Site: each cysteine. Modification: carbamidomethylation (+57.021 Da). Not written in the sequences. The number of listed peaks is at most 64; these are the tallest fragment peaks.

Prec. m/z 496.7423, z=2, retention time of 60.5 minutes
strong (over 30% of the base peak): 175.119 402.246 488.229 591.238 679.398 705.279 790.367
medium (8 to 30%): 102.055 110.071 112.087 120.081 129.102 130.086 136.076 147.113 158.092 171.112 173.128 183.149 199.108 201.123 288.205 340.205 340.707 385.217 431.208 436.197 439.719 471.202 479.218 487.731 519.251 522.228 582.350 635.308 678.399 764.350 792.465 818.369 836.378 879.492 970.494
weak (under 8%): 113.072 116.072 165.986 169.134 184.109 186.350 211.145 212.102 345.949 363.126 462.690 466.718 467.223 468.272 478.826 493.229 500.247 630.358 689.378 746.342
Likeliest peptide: NPEIDNLR with a sodium ion in place of a proton (+21.982 Da) (unlocalised), probability 90%
Neutral mass: 991.470 Da
Assignments:
  488.229 precursor-17^2
  175.119 y1
  591.238 b5
  402.246 y3
  790.367 a7
  705.279 b6
  487.731 precursor-18^2
  431.208 y7-17^2
  439.719 y7^2
  818.369 b7
  288.205 y2
  112.087 R-17 immonium
  385.217 y3-17
  158.092 y1-17
  764.350 y6-17
  500.247 y4-17
  184.109 a2
  630.358 y5
  212.102 b2
  363.126 b3

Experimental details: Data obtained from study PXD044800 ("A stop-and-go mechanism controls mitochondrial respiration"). Organism(s): Saccharomyces cerevisiae. Sample conditions: material: mitochondria. The digesting enzyme was trypsin. Tandem mass spectra were obtained on Orbitrap Exploris 480.